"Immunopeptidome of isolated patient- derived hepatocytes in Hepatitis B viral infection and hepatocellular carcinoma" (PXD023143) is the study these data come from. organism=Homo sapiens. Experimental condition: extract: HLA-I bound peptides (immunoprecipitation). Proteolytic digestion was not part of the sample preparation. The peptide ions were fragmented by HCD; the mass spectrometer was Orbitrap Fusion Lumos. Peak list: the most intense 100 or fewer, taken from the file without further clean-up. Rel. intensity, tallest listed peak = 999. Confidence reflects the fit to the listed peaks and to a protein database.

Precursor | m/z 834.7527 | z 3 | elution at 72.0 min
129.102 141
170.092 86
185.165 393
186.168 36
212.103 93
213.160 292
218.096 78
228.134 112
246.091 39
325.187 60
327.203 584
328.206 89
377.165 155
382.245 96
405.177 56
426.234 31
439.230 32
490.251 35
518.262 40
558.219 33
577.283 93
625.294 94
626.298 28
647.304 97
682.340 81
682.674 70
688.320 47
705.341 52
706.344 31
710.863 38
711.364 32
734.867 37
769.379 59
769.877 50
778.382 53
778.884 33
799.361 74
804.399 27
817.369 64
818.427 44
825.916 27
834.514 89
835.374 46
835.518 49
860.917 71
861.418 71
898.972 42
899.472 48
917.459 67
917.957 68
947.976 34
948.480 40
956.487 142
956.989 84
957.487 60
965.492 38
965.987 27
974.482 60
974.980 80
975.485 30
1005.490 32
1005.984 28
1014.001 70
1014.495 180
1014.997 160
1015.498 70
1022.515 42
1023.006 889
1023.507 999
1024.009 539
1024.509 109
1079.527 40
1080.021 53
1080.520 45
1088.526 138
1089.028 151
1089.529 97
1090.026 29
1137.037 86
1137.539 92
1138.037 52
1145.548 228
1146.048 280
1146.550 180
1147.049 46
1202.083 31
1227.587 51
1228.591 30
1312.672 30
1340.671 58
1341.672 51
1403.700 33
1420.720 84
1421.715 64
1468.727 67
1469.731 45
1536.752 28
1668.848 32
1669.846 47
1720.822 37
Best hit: VLNMPNLNADQRNGFIQSLKDD
Confidence: 99%
PTMs: none
Molecular formula: C106H172N32O36S
Mass error: +1.2 ppm
Observed mass: 2501.236 Da
Ion assignments: y18 2+ M+1 1023.507, y18 2+ 1023.006, b3 327.203, y18 2+ M+2 1024.009, a2 185.165, b2 213.160, y20 2+ M+1 1146.048, y20 2+ 1145.548, y20 2+ M+2 1146.550, y18-NH3 2+ 1014.495, y18-NH3 2+ M+1 1014.997, y3 377.165, y19 2+ M+1 1089.028, y19 2+ 1088.526, int LN 228.134, y18 2+ M+3 1024.509, y19 2+ M+2 1089.529, int PNLNAD 625.294, y5 577.283, int PN 212.103, y20-NH3 2+ M+1 1137.539, b3 M+1 328.206, y20-NH3 2+ 1137.037, y12 1420.720, y17 2+ M+1 974.980, int NM-CO 218.096, y15 2+ 860.917, y15 2+ M+1 861.418, y18-NH3 2+ M+2 1015.498, y18-H2O 2+ 1014.001, y16 2+ M+1 917.957, y16 2+ 917.459, y12 M+1 1421.715, y17 2+ 974.482, int PNL 325.187, b14 2+ 769.379, y19-H2O 2+ M+1 1080.021, y6 705.341, y20-NH3 2+ M+2 1138.037, b14 2+ M+1 769.877, y6-NH3 688.320, y20 2+ M+3 1147.049, y19-H2O 2+ M+2 1080.520, y7 818.427, y9 1022.515, y19-H2O 2+ 1079.527, int NM 246.091, y12 2+ 710.863, y8 965.492, y15 1720.822, a2 M+1 186.168, y4 490.251, y12-NH3 1403.700, y9-NH3 1005.490, y12 2+ M+1 711.364, int PNLN 439.230, y6 M+1 706.344, y21 2+ 1202.083, y17 2+ M+2 975.485, y19 2+ M+3 1090.026, int PNLNAD M+1 626.298